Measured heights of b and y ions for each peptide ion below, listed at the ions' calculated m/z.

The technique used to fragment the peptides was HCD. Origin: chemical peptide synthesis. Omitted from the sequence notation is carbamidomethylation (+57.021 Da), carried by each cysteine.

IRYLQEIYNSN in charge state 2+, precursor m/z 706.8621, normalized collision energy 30
133.061|0.35[y1]  220.093|0.23[y2]  270.192|0.08[b2]  334.136|0.12[y3]  402.224|0.13[b6²⁺]  458.766|0.10[b7²⁺]  497.199|0.11[y4]  546.340|0.10[b4]  640.835|0.12[b10²⁺]  674.398|0.26[b5]
803.441|0.65[b6]  916.525|1.00[b7]  1079.588|0.56[b8]  1193.631|0.26[b9]

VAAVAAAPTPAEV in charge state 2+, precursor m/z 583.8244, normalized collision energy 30
118.086|0.21[y1]  171.113|0.36[b2]  242.150|0.59[b3]  247.129|0.15[y2]  341.218|0.21[b4]  412.255|0.21[b5]  415.219|1.00[y4]  483.293|0.40[b6]  554.330|0.42[b7]  613.319|0.31[y6]
684.356|0.51[y7]  752.430|0.11[b9]  920.520|0.05[b11]

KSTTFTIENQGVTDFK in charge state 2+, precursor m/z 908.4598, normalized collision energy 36
147.113|0.36[y1]  216.134|0.13[b2]  294.181|1.00[y2]  317.182|0.05[b3]  409.208|0.27[y3]  510.256|0.54[y4]  565.298|0.13[b5]  604.301|0.04[b11²⁺]  609.324|0.09[y5]  666.346|0.47[y6]
779.430|0.13[b7]  794.404|0.12[y7]  844.412|0.04[y15²⁺]  908.472|0.69[b8]  1022.515|0.04[b9]  1037.490|0.31[y9]  1150.574|0.22[y10]  1207.595|0.05[b11]  1251.622|0.27[y11]  1398.690|0.10[y12]
1600.785|0.03[y14]

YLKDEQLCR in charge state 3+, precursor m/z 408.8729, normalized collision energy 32
175.119|0.43[y1]  277.155|0.07[b2]  335.150|0.96[y2]  448.234|0.82[y3]  474.732|0.61[y7²⁺]  520.277|0.07[b4]  531.274|0.18[y8²⁺]  576.292|0.25[y4]  649.319|0.07[b5]  705.335|0.36[y5]
777.378|0.04[b6]  820.362|1.00[y6]  948.457|0.04[y7]

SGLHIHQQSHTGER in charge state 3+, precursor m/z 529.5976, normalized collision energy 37
145.061|0.15[b2]  175.119|0.72[y1]  258.145|0.15[b3]  300.148|0.18[y5²⁺]  361.183|0.32[y3]  387.206|0.18[b7²⁺]  395.204|0.71[b4]  451.236|0.19[b8²⁺]  462.231|0.65[y4]  471.723|0.13[y8²⁺]
508.288|0.19[b5]  540.253|1.00[y9²⁺]  596.794|0.29[y10²⁺]  599.290|0.37[y5]  645.347|0.31[b6]  665.324|0.21[y11²⁺]  686.322|0.55[y6]  814.380|0.44[y7]  942.439|0.45[y8]  1079.498|0.10[y9]

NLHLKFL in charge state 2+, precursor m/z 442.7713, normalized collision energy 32
132.102|0.53[y1]  228.134|0.13[b2]  279.170|0.48[y2]  329.208|0.86[y5²⁺]  365.193|1.00[b3]  377.224|0.09[b6²⁺]  385.750|0.17[y6²⁺]  407.265|0.57[y3]  478.277|0.41[b4]  520.349|0.24[y4]
606.372|0.17[b5]  657.408|0.55[y5]  753.441|0.11[b6]  770.492|0.02[y6]

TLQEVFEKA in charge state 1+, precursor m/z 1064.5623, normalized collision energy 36
215.139|0.59[b2]  218.150|0.56[y2]  343.198|0.93[b3]  347.193|0.13[y3]  472.240|1.00[b4]  494.261|0.23[y4]  571.309|0.08[b5]  593.329|0.10[y5]

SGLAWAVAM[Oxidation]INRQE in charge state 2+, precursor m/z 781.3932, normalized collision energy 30
145.061|0.02[b2]  148.060|0.03[y1]  258.145|1.00[b3]  276.119|0.07[y2]  329.182|0.70[b4]  432.220|0.22[y3]  439.213|0.03[y7²⁺]  488.748|0.02[y8²⁺]  515.261|0.36[b5]  524.266|0.02[y9²⁺]
546.263|0.42[y4]  586.298|0.50[b6]  617.306|0.09[y10²⁺]  643.837|0.01[b12²⁺]  659.347|0.28[y5]  685.367|0.16[b7]  756.404|0.07[b8]  806.383|0.33[y6]  877.420|0.96[y7]  903.439|0.04[b9]
976.488|0.76[y8]  1016.523|0.02[b10]  1047.525|0.87[y9]  1233.604|0.36[y10]  1286.667|0.05[b12]  1304.642|0.10[y11]

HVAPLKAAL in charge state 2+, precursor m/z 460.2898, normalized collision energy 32
132.102|0.40[y1]  203.139|0.18[y2]  237.135|1.00[b2]  274.176|0.05[y3]  308.172|0.41[b3]  323.705|0.05[b6²⁺]  359.224|0.29[b7²⁺]  394.742|0.31[b8²⁺]  402.271|0.22[y4]  518.309|0.37[b5]
612.408|0.23[y6]  646.404|0.08[b6]  683.445|0.46[y7]

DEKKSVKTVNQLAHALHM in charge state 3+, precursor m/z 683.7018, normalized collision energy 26
150.058|0.20[y1]  287.117|0.70[y2]  400.201|0.10[y3]  471.238|0.10[y4]  501.267|0.20[b4]  508.293|0.10[b9²⁺]  517.764|0.20[y9²⁺]  565.314|0.10[b10²⁺]  608.297|0.30[y5]  629.344|0.40[b11²⁺]
679.334|0.60[y6]  681.869|0.20[y12²⁺]  685.886|0.50[b12²⁺]  721.404|0.20[b13²⁺]  774.919|0.70[y14²⁺]  789.934|0.30[b14²⁺]  792.419|0.20[y7]  825.452|0.50[b15²⁺]  838.967|0.80[y15²⁺]  881.994|1.00[b16²⁺]
950.524|0.10[b17²⁺]

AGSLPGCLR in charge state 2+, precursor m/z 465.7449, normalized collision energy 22
129.066|0.01[b2]  175.119|0.01[y1]  216.098|0.12[b3]  301.658|0.21[y5²⁺]  329.182|0.11[b4]  358.200|0.05[y6²⁺]  505.255|0.04[y4]  602.308|1.00[y5]  715.392|0.02[y6]  802.424|0.01[y7]

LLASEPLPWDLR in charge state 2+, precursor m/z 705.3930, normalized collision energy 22
175.119|0.02[y1]  227.175|0.35[b2]  288.203|0.09[y2]  298.213|0.20[b3]  385.245|0.07[b4]  403.230|0.02[y3]  448.753|0.08[y7²⁺]  513.274|0.03[y8²⁺]  514.287|0.39[b5]  556.790|0.02[y9²⁺]
592.309|0.12[y10²⁺]  611.340|0.02[b6]  648.851|0.04[y11²⁺]  686.362|0.26[y5]  724.424|0.09[b7]  799.446|0.02[y6]  896.499|1.00[y7]  1007.556|0.01[b9]  1025.542|0.08[y8]  1112.573|0.16[y9]
1122.583|0.02[b10]  1183.611|0.20[y10]

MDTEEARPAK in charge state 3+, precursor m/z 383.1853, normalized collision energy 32
147.113|0.25[y1]  218.150|0.04[y2]  247.075|0.15[b2]  271.674|0.11[y5²⁺]  315.203|0.22[y3]  336.195|0.05[y6²⁺]  400.717|0.15[y7²⁺]  451.241|0.18[y8²⁺]  471.304|0.12[y4]  508.754|0.14[y9²⁺]
542.341|0.58[y5]  671.383|1.00[y6]  800.426|0.66[y7]